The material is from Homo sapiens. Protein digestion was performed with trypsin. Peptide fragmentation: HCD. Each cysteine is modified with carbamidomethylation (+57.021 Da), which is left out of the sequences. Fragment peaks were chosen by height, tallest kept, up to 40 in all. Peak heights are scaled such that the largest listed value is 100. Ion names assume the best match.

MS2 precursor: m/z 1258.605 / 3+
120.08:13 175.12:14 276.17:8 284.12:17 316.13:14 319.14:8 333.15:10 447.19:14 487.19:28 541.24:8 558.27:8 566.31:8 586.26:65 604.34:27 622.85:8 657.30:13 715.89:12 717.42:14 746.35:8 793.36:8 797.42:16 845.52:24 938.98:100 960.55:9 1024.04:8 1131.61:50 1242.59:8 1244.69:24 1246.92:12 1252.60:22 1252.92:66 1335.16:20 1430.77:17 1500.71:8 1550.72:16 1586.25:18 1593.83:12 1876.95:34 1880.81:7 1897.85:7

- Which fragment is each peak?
  175.12 [y1 +R]; 276.17 [y2 +T]; 604.34 [y5 +SQL]; 717.42 [y6 +I]; 845.52 [y7 +K]; 960.55 [y8 +D]; 1131.61 [y10 +GN]; 566.31 [y10++]; 1244.69 [y11 +L]; 622.85 [y11++]; 1430.77 [y12 +W]; 715.89 [y12++]; 1593.83 [y13 +Y]; 797.42 [y13++]; 1876.95 [y16 +PGE]; 938.98 [y16++]; 1024.04 [y18++ +GL]; 1242.59 [y21++ +NYC]; 1335.16 [y23++ +GK]; 1586.25 [y28++]; 333.15 [b3 +QGF]; 1897.85 [b18]; 316.13 [b3-NH3]; 487.19 [b5-NH3]; 586.26 [b6-NH3]; 657.30 [b7-NH3]; 1880.81 [b18-NH3]; 1252.60 [parent-H2O+++]; 1252.92 [parent-NH3+++]; 284.12 [PGE internal]; 319.14 [FGN internal]; 447.19 [PGEY internal]; 746.35 [PGEYWL internal]; 120.08 [immonium F]

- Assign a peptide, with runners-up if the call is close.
  QGFGNVATNTDGKNYCGLPGEYWLGNDKISQLTR (0.99)

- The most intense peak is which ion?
  m/z 938.98 is assigned as y16++, that is, the last 16 residues (PGEYWLGNDKISQLTR), charge 2+.

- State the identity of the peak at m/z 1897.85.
  For m/z 1897.85, the assignment is b18: the first 18 residues (QGFGNVATNTDGKNYCGL), charge 1+.

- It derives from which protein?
  Fibrinogen beta chain (FGB, P02675), residues 301 to 334.

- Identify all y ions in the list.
  y1, y2, y5, y6, y7, y8, y10, y11, y12, y13, y16, y18, y21, y23 and y28.